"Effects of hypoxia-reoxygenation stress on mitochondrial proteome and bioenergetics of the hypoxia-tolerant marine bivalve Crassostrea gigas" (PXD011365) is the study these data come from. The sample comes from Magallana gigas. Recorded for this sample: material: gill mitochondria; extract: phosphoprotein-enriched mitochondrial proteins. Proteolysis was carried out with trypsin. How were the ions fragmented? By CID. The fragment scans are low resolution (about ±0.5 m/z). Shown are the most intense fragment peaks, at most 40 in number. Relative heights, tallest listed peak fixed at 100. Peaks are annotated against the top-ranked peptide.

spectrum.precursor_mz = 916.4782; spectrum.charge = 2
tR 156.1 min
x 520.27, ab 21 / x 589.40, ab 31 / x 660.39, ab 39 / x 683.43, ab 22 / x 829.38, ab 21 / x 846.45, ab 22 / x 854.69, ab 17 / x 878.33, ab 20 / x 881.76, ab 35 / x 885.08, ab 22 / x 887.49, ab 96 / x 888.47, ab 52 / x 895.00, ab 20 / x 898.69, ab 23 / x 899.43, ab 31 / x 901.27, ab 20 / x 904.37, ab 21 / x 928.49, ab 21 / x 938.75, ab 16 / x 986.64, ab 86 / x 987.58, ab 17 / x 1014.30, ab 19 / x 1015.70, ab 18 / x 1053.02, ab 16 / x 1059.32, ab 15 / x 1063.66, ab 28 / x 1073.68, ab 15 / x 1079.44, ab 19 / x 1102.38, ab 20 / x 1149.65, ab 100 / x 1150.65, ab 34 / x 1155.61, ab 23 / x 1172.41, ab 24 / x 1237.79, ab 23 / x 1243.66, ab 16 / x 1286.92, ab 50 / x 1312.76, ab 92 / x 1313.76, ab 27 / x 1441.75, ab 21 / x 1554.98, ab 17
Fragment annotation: 520.27: b4, 589.40: y5, 660.39: y6, 683.43: b5, 829.38: b6-17, 846.45: b6, 887.49: y8, 888.47: y8+i, 928.49: b7-17, 986.64: y9, 987.58: y9+i, 1149.65: y10, 1150.65: y10+i, 1155.61: b9-17, 1243.66: b10, 1312.76: y11, 1313.76: y11+i, 1441.75: y12, 1554.98: y13
Interpretation: YNLEYYVNLATELVK
Estimated confidence: 99%
Mods: none | Formula: C86H130N18O26 | Calculated mass: 1830.9404 Da | Precursor error: +0.8 ppm | Intensity explained: 62% | Bonds covered: 8 of 14 | Precursor neutral mass: 1830.942 Da